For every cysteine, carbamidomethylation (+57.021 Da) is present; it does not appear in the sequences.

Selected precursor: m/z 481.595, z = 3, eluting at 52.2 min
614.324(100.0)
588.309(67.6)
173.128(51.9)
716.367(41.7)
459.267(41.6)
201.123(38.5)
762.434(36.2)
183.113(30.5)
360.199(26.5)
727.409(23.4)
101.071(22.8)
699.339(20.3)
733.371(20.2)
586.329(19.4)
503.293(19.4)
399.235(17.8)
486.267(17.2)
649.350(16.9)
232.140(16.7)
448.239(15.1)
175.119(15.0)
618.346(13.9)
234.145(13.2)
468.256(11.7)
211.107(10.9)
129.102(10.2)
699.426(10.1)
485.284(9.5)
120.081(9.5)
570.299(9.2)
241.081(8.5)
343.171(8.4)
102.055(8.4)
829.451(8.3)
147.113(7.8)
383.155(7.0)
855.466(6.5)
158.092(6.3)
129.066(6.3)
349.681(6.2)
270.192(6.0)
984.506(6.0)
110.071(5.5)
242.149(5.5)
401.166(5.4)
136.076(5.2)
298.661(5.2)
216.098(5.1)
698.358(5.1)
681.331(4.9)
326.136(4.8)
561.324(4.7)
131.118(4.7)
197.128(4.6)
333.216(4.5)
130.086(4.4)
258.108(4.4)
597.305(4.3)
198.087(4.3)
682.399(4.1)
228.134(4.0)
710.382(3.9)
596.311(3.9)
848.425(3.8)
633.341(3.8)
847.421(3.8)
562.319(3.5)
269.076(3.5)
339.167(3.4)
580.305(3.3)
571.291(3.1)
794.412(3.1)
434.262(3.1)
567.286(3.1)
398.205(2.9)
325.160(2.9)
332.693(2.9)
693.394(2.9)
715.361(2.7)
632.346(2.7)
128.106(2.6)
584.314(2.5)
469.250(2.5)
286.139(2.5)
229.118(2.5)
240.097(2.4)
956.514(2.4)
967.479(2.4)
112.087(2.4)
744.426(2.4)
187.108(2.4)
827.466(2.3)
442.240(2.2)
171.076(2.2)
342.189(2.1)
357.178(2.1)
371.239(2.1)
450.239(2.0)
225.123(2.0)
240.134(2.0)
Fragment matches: 175.119 is y1+ | 232.140 is y2+ | 360.199 is y3+ | 459.267 is y4+ | 588.309 is y5+ | 716.367 is y6+ | 829.451 is y7+ | 270.192 is b2+ | 399.235 is b3+ | 486.267 is b4+ | 614.324 is b5+ | 727.409 is b6+ | 855.466 is b7+ | 984.506 is b8+ | 158.092 is y1-NH3+ | 342.189 is y3-H2O+ | 343.171 is y3-NH3+ | 442.240 is y4-NH3+ | 570.299 is y5-H2O+ | 698.358 is y6-H2O+ | 699.339 is y6-NH3+ | 349.681 is y6-H2O++ | 468.256 is b4-H2O+ | 596.311 is b5-H2O+ | 298.661 is b5-H2O++ | 710.382 is b6-NH3+ | 967.479 is b8-NH3+ | 371.239 is a3+ | 586.329 is a5+ | 956.514 is a8+ | 198.087 is internal-SQ-H2O | 201.123 is internal-EV-CO | 211.107 is internal-EV-H2O | 216.098 is internal-SQ | 228.134 is internal-VQ | 229.118 is internal-EV | 240.097 is internal-QE-H2O | 242.149 is internal-QL | 258.108 is internal-QE | 339.167 is internal-QEV-H2O | 357.178 is internal-QEV | 101.071 is Q immonium | 102.055 is E immonium | 112.087 is R-NH3 immonium
Proposed peptides:
  RLESQLQEVQGR (99%)
Elemental formula: C59H103N21O21; Calculated mass: 1441.7637 Da; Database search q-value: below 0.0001; From protein: Myosin-14 (Myh14, Q6URW6); Location: 1277-1288; Measured neutral mass: 1441.763 Da; Stretches of unproven order: R1-L2

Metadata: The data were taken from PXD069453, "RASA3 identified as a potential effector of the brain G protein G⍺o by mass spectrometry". Taxon: Mus musculus. Recorded for this sample: material: whole brain lysate immunoprecipitate; treatment: anti-Gαo IP, GTPγS; dose: 100 µM nucleotide; extract: gel plug in-gel tryptic digest. The proteins were cleaved with trypsin. Spectra were recorded on Q Exactive Plus using HCD fragmentation.